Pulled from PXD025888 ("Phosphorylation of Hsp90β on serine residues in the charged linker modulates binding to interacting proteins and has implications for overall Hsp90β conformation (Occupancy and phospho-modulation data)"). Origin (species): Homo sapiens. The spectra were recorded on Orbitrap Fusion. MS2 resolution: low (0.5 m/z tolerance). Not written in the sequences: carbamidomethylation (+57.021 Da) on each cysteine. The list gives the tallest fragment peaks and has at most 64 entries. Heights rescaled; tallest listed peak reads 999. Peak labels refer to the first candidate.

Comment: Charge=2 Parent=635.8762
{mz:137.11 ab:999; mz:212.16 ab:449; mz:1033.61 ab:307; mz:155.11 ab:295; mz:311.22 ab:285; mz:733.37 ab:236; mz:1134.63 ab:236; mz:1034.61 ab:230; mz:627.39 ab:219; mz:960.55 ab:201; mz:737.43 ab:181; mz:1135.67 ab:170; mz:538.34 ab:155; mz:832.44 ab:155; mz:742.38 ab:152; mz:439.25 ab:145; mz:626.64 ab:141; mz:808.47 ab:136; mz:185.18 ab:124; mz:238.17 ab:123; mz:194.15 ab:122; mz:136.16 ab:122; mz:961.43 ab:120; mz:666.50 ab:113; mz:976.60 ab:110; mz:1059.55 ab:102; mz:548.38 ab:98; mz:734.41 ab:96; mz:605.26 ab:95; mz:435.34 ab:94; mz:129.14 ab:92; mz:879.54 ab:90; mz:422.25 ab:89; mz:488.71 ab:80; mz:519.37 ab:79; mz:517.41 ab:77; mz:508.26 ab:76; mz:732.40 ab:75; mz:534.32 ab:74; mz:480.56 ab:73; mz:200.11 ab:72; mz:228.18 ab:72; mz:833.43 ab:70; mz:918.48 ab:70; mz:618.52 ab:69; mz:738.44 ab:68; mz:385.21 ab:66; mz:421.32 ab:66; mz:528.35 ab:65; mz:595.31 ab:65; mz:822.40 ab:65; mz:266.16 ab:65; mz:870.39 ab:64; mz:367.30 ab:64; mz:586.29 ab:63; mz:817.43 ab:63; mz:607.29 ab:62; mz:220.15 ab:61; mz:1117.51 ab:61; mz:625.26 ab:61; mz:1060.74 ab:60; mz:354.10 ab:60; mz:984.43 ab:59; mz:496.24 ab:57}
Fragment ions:
- 155.11: y1 +K[+8.0142]
- 212.16: y2 +G
- 311.22: y3 +V
- 439.25: y4 +Q
- 538.34: y5 +V
- 666.50: y6 +Q
- 737.43: y7 +A
- 808.47: y8 +A
- 879.54: y9 +A
- 976.60: y10 +P
- 488.71: y10^2+
- 1033.61: y11 +G
- 1134.63: y12 +T
- 238.17: b2 +K[+8.0142]T
- 534.32: b6
- 605.26: b7 +A
- 733.37: b8 +Q
- 832.44: b9 +V
- 960.55: b10 +Q
- 1059.55: b11 +V
- 137.11: y1-H2O
- 194.15: y2-H2O
- 421.32: y4-H2O
- 422.25: y4-NH3
- 1117.51: y12-NH3
- 220.15: b2-H2O
- 435.34: a5
- 734.41: b8 isotope
- 738.44: y7 isotope
- 833.43: b9 isotope
- 961.43: b10 isotope
- 1034.61: y11 isotope
- 1060.74: b11 isotope
- 1135.67: y12 isotope
Suggested sequence: K[+8.0142]TGPAAAQVQVGK[+8.0142]
Assignment confidence: 0.99
Modifications: a heavy SILAC label on K1 and a heavy SILAC label on K13 | Formula: C42[13C]12H95N13[15N]4O17 | Calculated mass: 1269.7376 Da | Precursor mass error: +0.2 ppm | Cleavages seen: 12 of 12 | Protein match: Treacle protein (TCOF1, Q13428) | Protein positions: 458-470 | Residues the ladder does not order: none